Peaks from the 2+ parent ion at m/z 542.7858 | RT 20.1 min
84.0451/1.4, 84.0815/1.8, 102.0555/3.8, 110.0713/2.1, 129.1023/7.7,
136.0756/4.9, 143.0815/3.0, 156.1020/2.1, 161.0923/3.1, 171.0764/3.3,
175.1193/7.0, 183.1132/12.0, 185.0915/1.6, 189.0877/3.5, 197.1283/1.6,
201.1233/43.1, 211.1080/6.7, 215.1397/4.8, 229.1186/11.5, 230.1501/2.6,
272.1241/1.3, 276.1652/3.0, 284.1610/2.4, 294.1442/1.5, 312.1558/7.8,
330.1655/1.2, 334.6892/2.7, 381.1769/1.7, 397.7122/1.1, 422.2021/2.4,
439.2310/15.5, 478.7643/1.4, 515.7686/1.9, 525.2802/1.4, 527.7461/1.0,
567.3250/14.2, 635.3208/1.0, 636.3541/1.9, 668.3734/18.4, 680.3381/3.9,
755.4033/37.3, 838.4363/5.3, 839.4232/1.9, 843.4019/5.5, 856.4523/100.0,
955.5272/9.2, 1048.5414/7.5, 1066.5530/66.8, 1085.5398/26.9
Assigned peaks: {"y1 +R": 175.1193, "y2 +T": 276.1652, "y3 +Y": 439.2310, "y4 +K": 567.3250, "y5 +T": 668.3734, "y5++": 334.6892, "y6 +S": 755.4033, "y7 +T": 856.4523, "y8 +V": 955.5272, "b2 +EV": 229.1186, "b3 +T": 330.1655, "y3-NH3": 422.2021, "y7-H2O": 838.4363, "y7-NH3": 839.4232, "b2-H2O": 211.1080, "b3-H2O": 312.1558, "a1": 102.0555, "a2": 201.1233, "internal TS-CO": 161.0923, "internal TS-H2O": 171.0764, "internal TS": 189.0877, "internal TK": 230.1501, "imm(E-H2O)": 84.0451, "imm(K-NH3)": 84.0815, "imm(Y)": 136.0756}
Best match: EVTSTKYTR
How sure: secure
Alternatives: n/a
Mods: none; Elemental formula: C46H77N13O17; Error: +0.9 ppm; Protein match: Dolichyl-diphosphooligosaccharide--protein glycosyltransferase subunit TMEM258 (TMEM258, P61165); Protein positions: 40-48

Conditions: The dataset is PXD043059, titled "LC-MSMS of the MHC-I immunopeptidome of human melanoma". Source species: Homo sapiens. Sample conditions: extract: MHC class I immunoprecipitated peptides. No protease was used to prepare these peptides. The instrument in this experiment was orbitrap.